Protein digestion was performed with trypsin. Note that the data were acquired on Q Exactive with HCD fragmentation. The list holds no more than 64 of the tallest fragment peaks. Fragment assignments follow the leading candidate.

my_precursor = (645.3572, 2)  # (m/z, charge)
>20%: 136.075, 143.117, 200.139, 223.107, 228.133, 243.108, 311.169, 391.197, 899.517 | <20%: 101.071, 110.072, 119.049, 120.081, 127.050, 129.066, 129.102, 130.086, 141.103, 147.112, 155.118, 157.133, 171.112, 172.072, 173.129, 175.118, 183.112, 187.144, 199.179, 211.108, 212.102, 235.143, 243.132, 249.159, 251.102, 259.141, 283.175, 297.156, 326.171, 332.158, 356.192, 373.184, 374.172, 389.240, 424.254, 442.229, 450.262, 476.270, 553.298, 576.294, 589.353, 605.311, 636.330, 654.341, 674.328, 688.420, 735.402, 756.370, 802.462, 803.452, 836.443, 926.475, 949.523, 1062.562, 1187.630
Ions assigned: 147.112 y1, 476.270 y4, 589.353 y5, 688.420 y6, 802.462 y7, 899.517 y8, 450.262 y8^2+, 228.133 b2, 391.197 b3, 129.102 y1-H2O, 130.086 y1-NH3, 211.108 b2-NH3, 373.184 b3-H2O, 374.172 b3-NH3, 200.139 a2, 212.102 internal-PN, 243.132 internal-IE, 311.169 internal-PNV, 424.254 internal-PNVI, 553.298 internal-PNVIE, 654.341 internal-PNVIET, 136.075 imm. Y
Best match: NLYPNVIETVK
Certainty: 0.99
Not ruled out: n/a
Error: -2.2 ppm
Share of listed intensity explained: 56%
Residues the ladder does not order: N1-L2, E8-V10